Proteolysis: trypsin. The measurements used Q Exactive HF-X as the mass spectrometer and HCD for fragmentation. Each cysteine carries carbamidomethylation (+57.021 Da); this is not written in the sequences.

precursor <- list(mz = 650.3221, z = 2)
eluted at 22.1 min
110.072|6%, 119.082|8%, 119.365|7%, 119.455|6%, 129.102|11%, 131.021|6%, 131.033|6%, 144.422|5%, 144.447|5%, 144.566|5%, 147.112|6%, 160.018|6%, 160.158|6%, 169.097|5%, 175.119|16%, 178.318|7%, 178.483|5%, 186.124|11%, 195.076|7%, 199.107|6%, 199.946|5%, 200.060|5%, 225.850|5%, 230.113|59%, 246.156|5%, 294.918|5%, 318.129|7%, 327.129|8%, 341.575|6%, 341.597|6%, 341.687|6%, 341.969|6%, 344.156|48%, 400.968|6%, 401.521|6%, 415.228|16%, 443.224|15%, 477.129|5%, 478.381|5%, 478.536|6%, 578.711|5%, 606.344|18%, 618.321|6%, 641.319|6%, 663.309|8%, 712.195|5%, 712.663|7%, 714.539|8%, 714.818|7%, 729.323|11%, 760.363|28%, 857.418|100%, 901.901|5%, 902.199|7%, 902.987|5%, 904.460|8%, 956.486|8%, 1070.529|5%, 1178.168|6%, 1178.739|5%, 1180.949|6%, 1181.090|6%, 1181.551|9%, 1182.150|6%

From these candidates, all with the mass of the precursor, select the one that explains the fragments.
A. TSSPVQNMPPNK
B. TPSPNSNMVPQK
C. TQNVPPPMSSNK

(C)
Matched b and y fragment ions: 1 for A, 2 for B and 9 for C.

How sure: 99%
Ions assigned:
y1-H2O	129.102
y1	147.112
b2	230.113
b3-NH3	327.129
b3	344.156
a4	415.228
b4	443.224
p-H2O^2	641.319
y6	663.309
y7	760.363
y8	857.418
y9	956.486
y10	1070.529
y11-NH3	1181.551